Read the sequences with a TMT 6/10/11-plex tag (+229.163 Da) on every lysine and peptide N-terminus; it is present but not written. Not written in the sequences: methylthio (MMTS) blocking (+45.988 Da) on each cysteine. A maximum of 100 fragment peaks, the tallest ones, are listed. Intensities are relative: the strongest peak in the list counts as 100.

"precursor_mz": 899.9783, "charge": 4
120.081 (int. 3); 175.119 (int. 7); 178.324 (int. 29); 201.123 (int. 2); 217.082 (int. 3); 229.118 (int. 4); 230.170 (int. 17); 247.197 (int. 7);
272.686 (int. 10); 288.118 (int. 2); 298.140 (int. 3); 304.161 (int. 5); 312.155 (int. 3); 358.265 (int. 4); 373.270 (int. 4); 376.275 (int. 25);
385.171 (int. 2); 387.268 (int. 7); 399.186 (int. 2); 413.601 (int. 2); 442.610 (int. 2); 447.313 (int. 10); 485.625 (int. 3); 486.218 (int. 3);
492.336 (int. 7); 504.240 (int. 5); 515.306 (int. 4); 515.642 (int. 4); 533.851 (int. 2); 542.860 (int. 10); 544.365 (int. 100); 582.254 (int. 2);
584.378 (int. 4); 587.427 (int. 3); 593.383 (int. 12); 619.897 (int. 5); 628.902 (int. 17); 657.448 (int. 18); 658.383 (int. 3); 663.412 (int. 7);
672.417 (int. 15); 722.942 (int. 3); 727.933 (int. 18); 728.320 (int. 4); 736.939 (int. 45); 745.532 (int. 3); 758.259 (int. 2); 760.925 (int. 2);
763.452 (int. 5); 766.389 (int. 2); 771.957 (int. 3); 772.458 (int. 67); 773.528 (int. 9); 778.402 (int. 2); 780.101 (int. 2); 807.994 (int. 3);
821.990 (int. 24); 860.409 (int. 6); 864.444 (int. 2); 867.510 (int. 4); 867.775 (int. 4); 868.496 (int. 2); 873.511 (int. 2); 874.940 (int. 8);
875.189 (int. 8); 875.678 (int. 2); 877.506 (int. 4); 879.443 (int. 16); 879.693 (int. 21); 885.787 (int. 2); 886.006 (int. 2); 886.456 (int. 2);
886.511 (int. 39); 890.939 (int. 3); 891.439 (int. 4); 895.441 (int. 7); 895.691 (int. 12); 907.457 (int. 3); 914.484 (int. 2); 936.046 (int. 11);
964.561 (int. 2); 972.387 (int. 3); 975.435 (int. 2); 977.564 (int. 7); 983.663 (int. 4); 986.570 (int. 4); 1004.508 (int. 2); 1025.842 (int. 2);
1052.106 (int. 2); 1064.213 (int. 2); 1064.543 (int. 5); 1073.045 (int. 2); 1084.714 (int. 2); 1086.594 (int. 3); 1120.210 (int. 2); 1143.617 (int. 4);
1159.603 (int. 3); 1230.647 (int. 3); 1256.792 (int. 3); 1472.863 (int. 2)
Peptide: KSVPLTTASEAVEVTLS[+79.9663]DSGGQEDLPAK
Conf.: 0.65
Not ruled out: KSVPLTTASEAVEVT[+79.9663]LSDSGGQEDLPAK, 0.25; KSVPLTTASEAVEVTLSDS[+79.9663]GGQEDLPAK, 0.10
Taxon: Mus musculus
Measured neutral mass: 3595.884 Da
Fragment ions, assuming the first: internal VT (201.123); internal SE (217.082); internal VE (229.118); whole tag (230.170); y3(2+) (272.686); internal ASE (288.118); y1-H2O (358.265); y1 (376.275); b3(2+) (387.268); y2 (447.313); internal QEDL (486.218); b5(2+) (492.336); b6-H2O(2+) (533.851); b6(2+) (542.860); y3 (544.365); b7-H2O(2+) (584.378); b1 (587.427); b7(2+) (593.383); b8-H2O(2+) (619.897); b8(2+) (628.902); y4 (657.448); b9-H2O(2+) (663.412); b9(2+) (672.417); b10-H2O(2+) (727.933); b10(2+) (736.939); a3 (745.532); b11-H2O(2+) (763.452); b11(2+) (772.458); b3 (773.528); b12(2+) (821.990); b13-H2O(2+) (877.506); b13(2+) (886.511); b14(2+) (936.046); b15-H2O(2+) (977.564); b5 (983.663); b15(2+) (986.570); b6 (1084.714); y8 (1086.594); y9 (1143.617); y10 (1230.647); b8 (1256.792); b10 (1472.863)

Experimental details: The sample was sourced from Mus musculus. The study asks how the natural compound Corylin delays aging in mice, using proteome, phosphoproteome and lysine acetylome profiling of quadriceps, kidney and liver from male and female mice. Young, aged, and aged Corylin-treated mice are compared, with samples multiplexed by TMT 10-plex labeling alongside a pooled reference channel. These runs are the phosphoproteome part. The sample: strain: C57BL/6J; material: quadriceps muscle; extract: TiO2 phosphopeptide enrichment (acetyl-lysine flow-through); sex: male; mixed groups: young, aged, aged + Corylin, pooled reference. Protease used: trypsin. Which instrument? Orbitrap Fusion Lumos.